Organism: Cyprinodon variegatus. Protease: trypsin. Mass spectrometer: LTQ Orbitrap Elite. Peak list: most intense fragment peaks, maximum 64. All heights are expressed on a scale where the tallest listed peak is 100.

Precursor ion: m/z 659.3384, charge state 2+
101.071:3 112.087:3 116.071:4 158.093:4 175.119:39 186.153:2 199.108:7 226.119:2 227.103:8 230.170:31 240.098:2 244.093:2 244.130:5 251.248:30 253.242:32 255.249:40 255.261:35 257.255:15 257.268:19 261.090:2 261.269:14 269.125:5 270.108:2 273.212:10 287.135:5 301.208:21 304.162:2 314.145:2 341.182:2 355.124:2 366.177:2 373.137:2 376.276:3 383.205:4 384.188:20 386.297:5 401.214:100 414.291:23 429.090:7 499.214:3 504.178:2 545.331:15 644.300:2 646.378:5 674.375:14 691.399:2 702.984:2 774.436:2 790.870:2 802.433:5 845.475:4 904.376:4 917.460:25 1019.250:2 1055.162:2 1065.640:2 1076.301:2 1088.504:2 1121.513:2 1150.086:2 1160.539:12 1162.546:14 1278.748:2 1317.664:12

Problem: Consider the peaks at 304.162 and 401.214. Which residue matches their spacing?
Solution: The two peaks differ by 97.052; this matches proline (P), residue mass 97.053.

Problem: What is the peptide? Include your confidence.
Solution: (tmt)-ALMEQDPER
Posterior probability: 99%
Lower-ranked matches: none

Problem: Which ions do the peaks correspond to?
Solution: 101.071 (imm(Q)), 112.087 (imm(R-NH3)), 158.093 (y1-NH3), 175.119 (y1), 199.108 (internal-PE-CO), 227.103 (internal-PE), 230.170 (intact tag), 244.093 (internal-QD), 261.090 (internal-ME), 273.212 (a1), 287.135 (y2-NH3), 301.208 (b1), 304.162 (y2), 355.124 (internal-EQD-H2O), 373.137 (internal-EQD), 383.205 (y3-H2O), 384.188 (y3-NH3), 386.297 (a2), 401.214 (y3), 414.291 (b2), 499.214 (y4-NH3), 504.178 (internal-MEQD), 545.331 (b3), 644.300 (y5), 646.378 (a4), 674.375 (b4), 774.436 (a5), 802.433 (b5), 904.376 (y7), 917.460 (b6), 1317.664 (p)